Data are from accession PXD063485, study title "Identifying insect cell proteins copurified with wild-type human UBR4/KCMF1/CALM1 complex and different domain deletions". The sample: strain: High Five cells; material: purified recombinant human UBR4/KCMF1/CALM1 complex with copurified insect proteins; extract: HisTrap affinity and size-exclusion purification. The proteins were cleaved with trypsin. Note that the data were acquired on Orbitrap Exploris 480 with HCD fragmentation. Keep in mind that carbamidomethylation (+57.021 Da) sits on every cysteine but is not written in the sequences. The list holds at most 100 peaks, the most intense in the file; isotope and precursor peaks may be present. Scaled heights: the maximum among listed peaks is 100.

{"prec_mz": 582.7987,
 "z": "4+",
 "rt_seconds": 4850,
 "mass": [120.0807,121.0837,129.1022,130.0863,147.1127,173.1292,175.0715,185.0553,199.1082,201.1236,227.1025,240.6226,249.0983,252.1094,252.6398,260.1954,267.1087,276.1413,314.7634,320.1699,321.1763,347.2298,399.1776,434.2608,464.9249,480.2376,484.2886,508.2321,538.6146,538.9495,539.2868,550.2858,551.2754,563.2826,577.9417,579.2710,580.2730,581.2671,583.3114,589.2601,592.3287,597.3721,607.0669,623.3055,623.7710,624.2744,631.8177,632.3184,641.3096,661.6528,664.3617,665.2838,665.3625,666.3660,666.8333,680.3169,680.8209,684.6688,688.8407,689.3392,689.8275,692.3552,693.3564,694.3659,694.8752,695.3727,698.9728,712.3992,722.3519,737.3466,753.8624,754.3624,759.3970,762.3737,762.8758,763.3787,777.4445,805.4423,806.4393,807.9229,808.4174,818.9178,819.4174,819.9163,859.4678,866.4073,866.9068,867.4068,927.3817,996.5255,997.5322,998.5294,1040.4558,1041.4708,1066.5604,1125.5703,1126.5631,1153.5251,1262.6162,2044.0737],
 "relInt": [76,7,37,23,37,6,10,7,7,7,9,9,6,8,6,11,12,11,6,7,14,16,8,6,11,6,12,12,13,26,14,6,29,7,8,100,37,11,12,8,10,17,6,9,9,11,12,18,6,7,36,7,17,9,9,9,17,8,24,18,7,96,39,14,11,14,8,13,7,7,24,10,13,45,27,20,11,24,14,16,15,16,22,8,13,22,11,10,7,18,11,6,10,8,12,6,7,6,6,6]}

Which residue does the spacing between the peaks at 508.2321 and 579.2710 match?
Gap 71.0389: alanine (A), residue mass 71.0371.

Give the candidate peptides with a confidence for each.
YRGMAIIFNHEHFDIHSLK
Assignment confidence: almost certain

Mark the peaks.
120.0807,imm F
121.0837,imm F 13C
129.1022,y1-H2O
130.0863,y1-NH3
147.1127,y1
173.1292,SL-CO internal
201.1236,SL internal
249.0983,HE-H2O internal
252.1094,NH internal
260.1954,y2
267.1087,HE internal
320.1699,b2
347.2298,y3
399.1776,FNH internal
480.2376,a4
484.2886,y4
508.2321,b4
551.2754,a5
563.2826,y9^2+
577.9417,b14^3+
579.2710,b5
580.2730,b5 13C
597.3721,y5
623.3055,y10-NH3^2+
631.8177,y10^2+
632.3184,y10^2+ 13C
664.3617,a6
665.3625,a6 13C
666.3660,a6 13C2
666.8333,b11^2+
688.8407,y11^2+
689.3392,y11^2+ 13C
692.3552,b6
693.3564,b6 13C
694.3659,b6 13C2
695.3727,y6-NH3
712.3992,y6
753.8624,y12-NH3^2+
754.3624,y12-NH3^2+ 13C
762.3737,y12^2+
762.8758,y12^2+ 13C
763.3787,y12^2+ 13C2
777.4445,a7
805.4423,b7
806.4393,b7 13C
818.9178,y13^2+
819.4174,y13^2+ 13C
819.9163,y13^2+ 13C2
859.4678,y7
866.4073,b14^2+
866.9068,b14^2+ 13C
867.4068,b14^2+ 13C2
996.5255,y8
997.5322,y8 13C
998.5294,y8 13C2
1066.5604,b9
1125.5703,y9
1262.6162,y10

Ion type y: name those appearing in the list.
y1, y2, y3, y4, y5, y6, y7, y8, y9, y10, y11, y12 and y13.

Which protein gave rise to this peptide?
Caspase-1 (LOC113504518, B6EEC1), residues 57 to 75 (other genes whose proteins hold it: 2).

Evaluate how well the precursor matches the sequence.
The calculated m/z comes out at 582.7981, for an error of +1.0 ppm.